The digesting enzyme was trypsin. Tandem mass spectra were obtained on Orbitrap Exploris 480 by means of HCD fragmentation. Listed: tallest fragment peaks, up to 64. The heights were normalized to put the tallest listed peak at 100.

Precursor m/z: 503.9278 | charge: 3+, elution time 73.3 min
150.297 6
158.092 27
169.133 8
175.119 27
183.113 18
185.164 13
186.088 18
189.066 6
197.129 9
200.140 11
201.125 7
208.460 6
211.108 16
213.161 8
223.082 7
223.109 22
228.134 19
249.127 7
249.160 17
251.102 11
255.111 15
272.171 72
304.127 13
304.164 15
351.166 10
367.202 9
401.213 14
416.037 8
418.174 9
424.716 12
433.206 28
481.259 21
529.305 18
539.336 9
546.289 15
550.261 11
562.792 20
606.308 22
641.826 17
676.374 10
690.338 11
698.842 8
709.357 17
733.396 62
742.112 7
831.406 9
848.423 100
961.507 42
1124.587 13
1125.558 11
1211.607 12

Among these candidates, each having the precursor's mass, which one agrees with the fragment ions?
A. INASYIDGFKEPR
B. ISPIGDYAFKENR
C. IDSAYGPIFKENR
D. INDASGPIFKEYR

Option A: INASYIDGFKEPR. Matched ions (b and y): 18 for A, 5 for B, 4 for C and 4 for D.

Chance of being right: 99%
Fragment ions:
| m/z | ion |
|---|---|
| 158.092 | y1-NH3 |
| 175.119 | y1 |
| 186.088 | internal-NA |
| 200.140 | a2 |
| 211.108 | b2-NH3 |
| 223.109 | internal-SY-CO |
| 228.134 | b2 |
| 251.102 | internal-SY |
| 272.171 | y2 |
| 367.202 | y6^2+ |
| 401.213 | y3 |
| 424.716 | y7^2+ |
| 433.206 | internal-IDGF |
| 481.259 | y8^2+ |
| 529.305 | y4 |
| 546.289 | b10-H2O^2+ |
| 562.792 | y9^2+ |
| 606.308 | y10^2+ |
| 641.826 | y11^2+ |
| 676.374 | y5 |
| 690.338 | y12-NH3^2+ |
| 698.842 | y12^2+ |
| 733.396 | y6 |
| 831.406 | y7-NH3 |
| 848.423 | y7 |
| 961.507 | y8 |
| 1124.587 | y9 |
| 1211.607 | y10 |